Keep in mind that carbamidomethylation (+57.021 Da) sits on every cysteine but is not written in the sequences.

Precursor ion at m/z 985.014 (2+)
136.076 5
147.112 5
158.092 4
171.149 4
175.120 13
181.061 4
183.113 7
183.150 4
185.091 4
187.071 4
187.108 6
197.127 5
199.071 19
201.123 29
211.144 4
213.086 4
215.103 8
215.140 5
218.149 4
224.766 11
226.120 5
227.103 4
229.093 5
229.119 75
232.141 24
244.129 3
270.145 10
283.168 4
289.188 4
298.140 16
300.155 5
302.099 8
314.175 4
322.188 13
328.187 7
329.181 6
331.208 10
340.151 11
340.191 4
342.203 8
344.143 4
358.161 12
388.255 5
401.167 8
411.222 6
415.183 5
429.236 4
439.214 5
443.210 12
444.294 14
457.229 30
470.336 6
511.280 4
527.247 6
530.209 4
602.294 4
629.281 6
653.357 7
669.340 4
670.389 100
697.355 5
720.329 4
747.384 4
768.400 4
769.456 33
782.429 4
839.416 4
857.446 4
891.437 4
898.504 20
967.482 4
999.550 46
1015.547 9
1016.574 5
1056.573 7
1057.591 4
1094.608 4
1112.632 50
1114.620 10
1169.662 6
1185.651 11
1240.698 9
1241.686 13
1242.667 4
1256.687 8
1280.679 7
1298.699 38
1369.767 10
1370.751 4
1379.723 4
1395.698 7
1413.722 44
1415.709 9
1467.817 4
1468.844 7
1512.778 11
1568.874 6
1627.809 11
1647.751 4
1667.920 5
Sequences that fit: {"VELDVDGELTEVPELVGR": 0.99}
Modifications: none; Calculated monoisotopic mass: 1968.0052 Da; Share of listed intensity explained: 65%; Bonds covered: 15 of 17; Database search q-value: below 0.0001; Stretches of unproven order: V1-E2, P13-E14
Annotated peaks:
158.092	y1-NH3
175.120	y1
187.071	int GE
187.108	int DV-CO
197.127	int VP
201.123	a2
215.103	int DV
215.140	int LT
227.103	int PE
229.119	b2
232.141	y2
300.155	int GEL
302.099	int DGE
328.187	int LDV
331.208	y3
340.151	int ELD-H2O
342.203	b3
358.161	int ELD
401.167	int VDGE
415.183	int DGEL
429.236	a4
439.214	b4-H2O
444.294	y4
457.229	b4
653.357	y6-NH3
670.389	y6
769.456	y7
898.504	y8
999.550	y9
1094.608	y10-H2O
1112.632	y10
1241.686	y11
1280.679	y12-H2O
1298.699	y12
1395.698	y13-H2O
1413.722	y13
1512.778	y14
1627.809	y15

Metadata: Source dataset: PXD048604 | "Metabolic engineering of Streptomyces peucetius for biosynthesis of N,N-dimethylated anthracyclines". Sample: Streptomyces peucetius subsp. caesius. The digest was prepared with trypsin. Which instrument and fragmentation? Q Exactive HF and HCD.